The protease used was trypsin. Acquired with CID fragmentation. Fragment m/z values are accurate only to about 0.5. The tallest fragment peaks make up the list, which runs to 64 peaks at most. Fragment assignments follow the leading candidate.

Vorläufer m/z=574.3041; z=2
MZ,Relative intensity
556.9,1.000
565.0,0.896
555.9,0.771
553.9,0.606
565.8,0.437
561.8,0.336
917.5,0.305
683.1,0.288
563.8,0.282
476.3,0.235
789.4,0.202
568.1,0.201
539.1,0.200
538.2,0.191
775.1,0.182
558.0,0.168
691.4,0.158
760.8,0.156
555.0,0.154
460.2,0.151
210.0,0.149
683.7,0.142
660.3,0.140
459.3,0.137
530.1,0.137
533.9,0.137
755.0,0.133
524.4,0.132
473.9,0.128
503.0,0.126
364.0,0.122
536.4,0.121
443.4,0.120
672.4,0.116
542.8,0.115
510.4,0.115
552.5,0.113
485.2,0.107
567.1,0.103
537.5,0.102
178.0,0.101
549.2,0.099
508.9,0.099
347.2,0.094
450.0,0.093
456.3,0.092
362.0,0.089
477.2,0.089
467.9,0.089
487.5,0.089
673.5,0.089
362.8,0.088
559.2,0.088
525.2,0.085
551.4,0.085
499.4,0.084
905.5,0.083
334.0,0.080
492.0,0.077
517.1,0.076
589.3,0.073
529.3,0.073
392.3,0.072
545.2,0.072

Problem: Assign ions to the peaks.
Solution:
mz,ion
347.2,y3 +LSK
476.3,y4 +E
589.3,y5 +L
660.3,y6 +A
789.4,y7 +E
917.5,y8 +Q
508.9,y9^2 +V
672.4,b6
460.2,a4
459.3,y4-17 or y8^2
565.0,parent-18^2
477.2,y4 13C

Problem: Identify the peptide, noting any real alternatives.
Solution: MVQEALELSK
Probability correct: 99%

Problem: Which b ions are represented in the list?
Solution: b6.

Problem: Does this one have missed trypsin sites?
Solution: Missed sites: 0.

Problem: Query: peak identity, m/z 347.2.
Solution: m/z 347.2 is due to y3, that is, the last 3 residues (LSK), charge 1+.

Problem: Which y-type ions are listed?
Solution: y3, y4, y5, y6, y7, y8 and y9.